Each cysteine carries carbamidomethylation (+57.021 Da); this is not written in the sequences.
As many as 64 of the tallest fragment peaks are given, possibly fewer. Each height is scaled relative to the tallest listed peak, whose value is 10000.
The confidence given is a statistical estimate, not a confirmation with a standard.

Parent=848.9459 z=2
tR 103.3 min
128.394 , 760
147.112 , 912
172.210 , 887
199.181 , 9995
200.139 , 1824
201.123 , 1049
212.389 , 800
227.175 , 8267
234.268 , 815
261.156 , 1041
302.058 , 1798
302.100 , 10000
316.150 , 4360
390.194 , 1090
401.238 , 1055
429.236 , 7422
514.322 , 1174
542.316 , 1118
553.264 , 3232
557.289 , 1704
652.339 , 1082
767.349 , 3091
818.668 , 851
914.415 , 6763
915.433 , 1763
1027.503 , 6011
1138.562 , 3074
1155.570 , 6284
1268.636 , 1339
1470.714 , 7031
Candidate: ILSDIQLFDVYEGGK (prob. 99%)
Error: +3.1 ppm
Backbone bonds with an ion: 11 of 14
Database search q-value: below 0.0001
Source protein: Phenylalanine--tRNA ligase beta subunit (pheT, A0A3Q8C9C8)
Taxon: Liquorilactobacillus hordei
Order not shown by the fragments: S3-D4
Assigned peaks: 199.181 -> a2+; 227.175 -> b2+; 429.236 -> b4+; 1470.714 -> y13+; 914.415 -> y8+; 1155.570 -> y10+; 1027.503 -> y9+; 316.150 -> internal LSD; 553.264 -> y5+; 767.349 -> y7+; 1138.562 -> y10-NH3+; 1268.636 -> y11+; 514.322 -> a5+; 542.316 -> b5+; 390.194 -> y4+; 652.339 -> y6+; 401.238 -> a4+; 201.123 -> internal LS; 261.156 -> y3+; 147.112 -> y1+

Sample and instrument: Sample conditions: organism: Liquorilactobacillus hordei; strain: TMW 1.1822; material: whole culture cells; treatment: none (single culture); time: 10 hour; medium: water kefir medium. Protein digestion was performed with trypsin. MS/MS on Q Exactive HF, fragmentation by HCD.